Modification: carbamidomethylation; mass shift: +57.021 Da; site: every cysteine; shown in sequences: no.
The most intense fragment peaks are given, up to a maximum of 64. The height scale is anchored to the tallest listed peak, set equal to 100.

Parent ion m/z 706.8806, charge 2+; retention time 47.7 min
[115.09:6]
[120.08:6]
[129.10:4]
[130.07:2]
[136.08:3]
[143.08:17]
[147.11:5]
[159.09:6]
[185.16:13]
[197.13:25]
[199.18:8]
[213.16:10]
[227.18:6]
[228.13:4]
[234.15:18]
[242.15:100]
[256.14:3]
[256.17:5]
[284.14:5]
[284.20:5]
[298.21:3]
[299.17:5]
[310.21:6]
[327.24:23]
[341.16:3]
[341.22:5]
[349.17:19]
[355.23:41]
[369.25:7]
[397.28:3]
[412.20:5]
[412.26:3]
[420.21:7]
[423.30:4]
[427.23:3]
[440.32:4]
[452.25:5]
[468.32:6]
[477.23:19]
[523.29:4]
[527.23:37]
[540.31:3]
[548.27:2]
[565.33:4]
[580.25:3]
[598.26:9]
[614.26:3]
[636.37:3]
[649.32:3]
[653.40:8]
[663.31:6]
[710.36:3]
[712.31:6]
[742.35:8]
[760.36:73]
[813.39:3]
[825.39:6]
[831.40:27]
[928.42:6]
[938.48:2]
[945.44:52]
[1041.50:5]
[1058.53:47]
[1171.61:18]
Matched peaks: 147.11 (y1), 234.15 (y2), 349.17 (y3), 420.21 (y4), 477.23 (y5), 663.31 (y6), 760.36 (y7), 831.40 (y8), 945.44 (y9), 1058.53 (y10), 1171.61 (y11), 143.08 (b2), 242.15 (b3), 355.23 (b4), 468.32 (b5), 653.40 (b7), 129.10 (y1-H2O), 742.35 (y7-H2O), 813.39 (y8-H2O), 928.42 (y9-NH3), 1041.50 (y10-NH3), 565.33 (b6-NH3), 636.37 (b7-NH3), 115.09 (a2), 327.24 (a4), 440.32 (a5), 185.16 (int VI-CO), 199.18 (int IL-CO), 213.16 (int VI), 227.18 (int IL), 228.13 (int LN), 256.14 (int PW-CO), 284.14 (int PW), 284.20 (int AVI), 299.17 (int LNA), 341.16 (int PWG), 341.22 (int ILN), 397.28 (int AVIL), 412.20 (int APWG), 412.26 (int ILNA), 527.23 (int PWGAN(deam)), 614.26 (int PWGAN(deam)S), 159.09 (imm W)
Best hit: AAVILNAPWGAN(deam)SK - confident
Modifications: deamidation on N12
Elemental formula: C64H101N17O19
Calculated monoisotopic mass: 1411.7460 Da
Intensity explained: 85%
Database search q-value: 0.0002
Source protein: Slr1506 protein (slr1506, P73946)
Location: 157-170
Species: Synechocystis sp.

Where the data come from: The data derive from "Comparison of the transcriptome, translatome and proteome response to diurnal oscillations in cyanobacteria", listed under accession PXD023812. Sample species: Synechocystis sp. PCC 6803 substr. GT-I. Experimental condition: strain: PCC 6803 substrain GT-I; material: cells; medium: BG-11; setting: turbidostat photobioreactor, artificial day-night light regime, 7% CO2. Protease for the digest: trypsin. Instrument: Q Exactive HF (fragmentation by HCD).